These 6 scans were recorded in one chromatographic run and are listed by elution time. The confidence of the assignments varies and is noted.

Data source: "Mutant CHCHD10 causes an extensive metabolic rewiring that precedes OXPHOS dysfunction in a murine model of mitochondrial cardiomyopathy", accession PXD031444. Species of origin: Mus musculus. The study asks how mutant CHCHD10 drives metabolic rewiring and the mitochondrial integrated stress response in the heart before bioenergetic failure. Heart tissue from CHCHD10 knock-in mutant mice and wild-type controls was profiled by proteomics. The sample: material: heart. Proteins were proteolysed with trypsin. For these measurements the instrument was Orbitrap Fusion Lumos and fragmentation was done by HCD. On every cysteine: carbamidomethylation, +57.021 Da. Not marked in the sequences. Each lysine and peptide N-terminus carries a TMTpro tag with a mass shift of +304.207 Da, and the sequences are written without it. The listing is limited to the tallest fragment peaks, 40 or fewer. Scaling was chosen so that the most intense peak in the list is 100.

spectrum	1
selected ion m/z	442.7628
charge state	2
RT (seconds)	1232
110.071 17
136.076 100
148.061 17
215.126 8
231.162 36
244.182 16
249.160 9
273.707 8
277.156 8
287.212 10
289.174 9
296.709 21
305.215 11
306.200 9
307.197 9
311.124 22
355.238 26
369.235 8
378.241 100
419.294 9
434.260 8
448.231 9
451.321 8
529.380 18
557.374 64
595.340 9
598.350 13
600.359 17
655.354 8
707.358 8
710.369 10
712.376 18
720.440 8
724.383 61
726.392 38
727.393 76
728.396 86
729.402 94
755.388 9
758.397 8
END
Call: not identified

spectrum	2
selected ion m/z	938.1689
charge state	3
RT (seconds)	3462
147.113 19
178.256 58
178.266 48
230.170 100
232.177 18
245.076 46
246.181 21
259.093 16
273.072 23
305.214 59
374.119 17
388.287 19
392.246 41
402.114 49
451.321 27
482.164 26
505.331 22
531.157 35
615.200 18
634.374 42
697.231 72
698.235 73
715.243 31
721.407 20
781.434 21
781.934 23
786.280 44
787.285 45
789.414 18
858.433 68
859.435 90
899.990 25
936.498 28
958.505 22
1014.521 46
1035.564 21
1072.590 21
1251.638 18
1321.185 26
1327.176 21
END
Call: no confident match

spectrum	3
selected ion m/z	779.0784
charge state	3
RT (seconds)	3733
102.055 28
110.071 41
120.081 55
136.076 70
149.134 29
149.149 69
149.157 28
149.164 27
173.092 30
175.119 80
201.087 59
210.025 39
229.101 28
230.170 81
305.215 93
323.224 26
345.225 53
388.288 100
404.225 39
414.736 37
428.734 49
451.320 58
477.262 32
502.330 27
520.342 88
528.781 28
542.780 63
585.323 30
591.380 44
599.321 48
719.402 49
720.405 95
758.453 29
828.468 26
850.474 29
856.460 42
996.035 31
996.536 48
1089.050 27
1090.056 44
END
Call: none found

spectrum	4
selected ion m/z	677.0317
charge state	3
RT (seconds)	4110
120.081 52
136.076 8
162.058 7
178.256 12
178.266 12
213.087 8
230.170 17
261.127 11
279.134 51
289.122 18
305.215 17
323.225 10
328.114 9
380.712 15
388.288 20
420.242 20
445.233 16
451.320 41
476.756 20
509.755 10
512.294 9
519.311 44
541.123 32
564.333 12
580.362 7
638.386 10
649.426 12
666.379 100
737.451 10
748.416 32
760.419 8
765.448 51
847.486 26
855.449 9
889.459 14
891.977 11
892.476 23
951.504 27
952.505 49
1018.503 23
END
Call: unknown

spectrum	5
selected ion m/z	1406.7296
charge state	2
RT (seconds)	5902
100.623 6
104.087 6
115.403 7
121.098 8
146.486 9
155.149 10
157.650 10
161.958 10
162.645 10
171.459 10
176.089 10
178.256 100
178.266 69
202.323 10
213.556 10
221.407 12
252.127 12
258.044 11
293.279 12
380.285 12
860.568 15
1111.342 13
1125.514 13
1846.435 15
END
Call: no peptide assigned

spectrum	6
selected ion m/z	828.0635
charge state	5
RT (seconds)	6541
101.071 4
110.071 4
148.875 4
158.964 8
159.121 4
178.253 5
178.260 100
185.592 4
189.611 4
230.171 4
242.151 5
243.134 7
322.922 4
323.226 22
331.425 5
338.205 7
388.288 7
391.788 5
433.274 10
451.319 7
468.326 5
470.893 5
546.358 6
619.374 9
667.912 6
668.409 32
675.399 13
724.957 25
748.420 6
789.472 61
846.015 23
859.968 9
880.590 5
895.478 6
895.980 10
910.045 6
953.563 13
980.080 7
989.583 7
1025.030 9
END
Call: not identified